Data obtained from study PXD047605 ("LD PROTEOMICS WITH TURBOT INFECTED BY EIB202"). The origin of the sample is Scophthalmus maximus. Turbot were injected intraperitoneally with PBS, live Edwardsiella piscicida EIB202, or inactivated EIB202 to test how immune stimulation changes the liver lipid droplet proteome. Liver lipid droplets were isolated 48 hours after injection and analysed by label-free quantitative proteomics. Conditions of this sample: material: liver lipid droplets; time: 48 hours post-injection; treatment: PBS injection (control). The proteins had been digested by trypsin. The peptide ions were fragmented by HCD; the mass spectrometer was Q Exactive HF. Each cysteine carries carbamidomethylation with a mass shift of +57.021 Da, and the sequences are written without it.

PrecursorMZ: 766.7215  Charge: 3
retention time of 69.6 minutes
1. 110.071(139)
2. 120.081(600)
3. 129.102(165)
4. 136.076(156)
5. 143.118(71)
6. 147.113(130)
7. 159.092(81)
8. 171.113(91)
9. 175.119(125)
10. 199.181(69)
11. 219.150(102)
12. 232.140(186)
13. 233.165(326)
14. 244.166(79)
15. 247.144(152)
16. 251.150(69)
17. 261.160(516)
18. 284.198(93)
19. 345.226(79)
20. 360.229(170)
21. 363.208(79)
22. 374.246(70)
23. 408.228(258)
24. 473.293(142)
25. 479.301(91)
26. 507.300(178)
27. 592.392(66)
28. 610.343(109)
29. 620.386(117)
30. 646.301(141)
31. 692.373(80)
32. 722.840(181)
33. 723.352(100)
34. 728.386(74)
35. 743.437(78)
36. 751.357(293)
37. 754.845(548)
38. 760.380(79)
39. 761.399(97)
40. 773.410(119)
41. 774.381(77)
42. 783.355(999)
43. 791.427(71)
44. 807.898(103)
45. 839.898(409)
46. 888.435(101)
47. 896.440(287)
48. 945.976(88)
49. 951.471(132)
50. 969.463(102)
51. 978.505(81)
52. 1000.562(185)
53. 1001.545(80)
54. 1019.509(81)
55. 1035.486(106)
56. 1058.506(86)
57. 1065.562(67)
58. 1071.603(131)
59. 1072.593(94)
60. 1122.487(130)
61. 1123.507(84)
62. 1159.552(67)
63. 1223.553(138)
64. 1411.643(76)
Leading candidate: FLFVLLGPSTTSM(ox)DYHQIGR
Estimated confidence: 99%
Other candidates: n/a
Elemental formula: C105H160N26O30S; Calculated monoisotopic mass: 2297.1514 Da; Explained intensity: 69%; Bond coverage: 14 of 19; Observed mass: 2297.143 Da; Order not fixed by the main ion series: F1-L2, S9-T10, T11-M13, H16-Q17
Fragment ions: 110.071 (immonium H); 120.081 (immonium F); 136.076 (immonium Y); 143.118 (int. LG-CO); 171.113 (int. LG); 175.119 (y1); 219.150 (int. FV-CO); 232.140 (y2); 233.165 (a2); 247.144 (int. FV); 261.160 (b2); 284.198 (int. LLG); 345.226 (y3); 360.229 (int. LFV); 408.228 (b3); 479.301 (a4); 507.300 (b4); 610.343 (y5); 620.386 (b5); 751.357 (y14-CH4SO++); 754.845 (y13++); 773.410 (y6); 783.355 (y14++); 807.898 (y15-CH4SO++); 839.898 (y15++); 888.435 (y7); 896.440 (y16++); 945.976 (y17++); 1019.509 (y18++); 1058.506 (y9-CH4SO); 1159.552 (y10-CH4SO); 1223.553 (y10); 1411.643 (y12)